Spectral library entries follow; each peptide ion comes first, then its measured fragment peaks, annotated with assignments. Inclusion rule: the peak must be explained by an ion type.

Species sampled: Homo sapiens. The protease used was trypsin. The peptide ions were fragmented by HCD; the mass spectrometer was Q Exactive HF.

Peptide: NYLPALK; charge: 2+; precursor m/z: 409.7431
mz 541.371 intensity 14 [y5+]
mz 428.287 intensity 41 [y4+]
mz 331.235 intensity 4 [y3+]
mz 282.183 intensity 11 [internal LPA]
mz 278.113 intensity 5 [b2+]
mz 260.197 intensity 9 [y2+]
mz 250.119 intensity 21 [a2+]
mz 147.113 intensity 11 [y1+]
mz 136.076 intensity 100 [immonium Y]
mz 130.087 intensity 7 [y1-NH3+]
mz 129.103 intensity 15 [y1-H2O+]
Confidence in the match: 0.99